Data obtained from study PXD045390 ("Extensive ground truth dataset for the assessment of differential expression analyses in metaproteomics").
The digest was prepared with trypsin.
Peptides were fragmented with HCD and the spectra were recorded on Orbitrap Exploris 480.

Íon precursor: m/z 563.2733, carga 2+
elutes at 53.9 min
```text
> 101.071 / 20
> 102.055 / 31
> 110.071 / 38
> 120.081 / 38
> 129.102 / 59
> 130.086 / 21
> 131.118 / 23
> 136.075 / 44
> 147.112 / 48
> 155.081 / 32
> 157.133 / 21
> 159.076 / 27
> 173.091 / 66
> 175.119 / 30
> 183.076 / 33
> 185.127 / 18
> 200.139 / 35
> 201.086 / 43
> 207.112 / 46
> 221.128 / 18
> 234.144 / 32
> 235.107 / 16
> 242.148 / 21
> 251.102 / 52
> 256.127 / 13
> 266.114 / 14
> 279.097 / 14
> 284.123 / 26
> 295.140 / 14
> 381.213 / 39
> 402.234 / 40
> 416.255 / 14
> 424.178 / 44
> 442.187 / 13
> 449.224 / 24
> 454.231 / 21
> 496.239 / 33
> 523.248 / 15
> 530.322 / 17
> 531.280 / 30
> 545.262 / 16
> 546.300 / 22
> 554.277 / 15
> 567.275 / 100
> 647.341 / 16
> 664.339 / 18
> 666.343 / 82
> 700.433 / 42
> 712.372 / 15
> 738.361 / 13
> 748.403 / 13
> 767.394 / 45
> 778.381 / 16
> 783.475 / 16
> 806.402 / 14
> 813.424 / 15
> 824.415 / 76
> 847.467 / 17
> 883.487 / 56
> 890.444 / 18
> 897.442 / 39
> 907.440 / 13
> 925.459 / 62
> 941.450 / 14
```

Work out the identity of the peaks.
147.112 -> y1 +K | 234.144 -> y2 +S | 381.213 -> y3 +F | 496.239 -> y4 +D | 567.275 -> y5 +A | 666.343 -> y6 +V | 767.394 -> y7 +T | 824.415 -> y8 +G | 925.459 -> y9 +T | 201.086 -> b2 +EA | 129.102 -> y1-H2O | 130.086 -> y1-NH3 | 806.402 -> y8-H2O | 454.231 -> y9-H2O^2 | 183.076 -> b2-H2O | 284.123 -> b3-H2O | 102.055 -> a1 | 173.091 -> a2 | 159.076 -> int TG | 207.112 -> int FS-CO | 235.107 -> int FS | 120.081 -> imm(F)

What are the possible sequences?
1) EATGTVADFSK: 99%

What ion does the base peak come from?
m/z 567.275, ion y5, the last 5 residues (ADFSK), charge 1+.

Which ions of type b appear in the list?
b2.

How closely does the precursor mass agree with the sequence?
-2.6 ppm, based on a calculated m/z of 563.2748.

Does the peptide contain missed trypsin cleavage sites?
Missed sites: 0.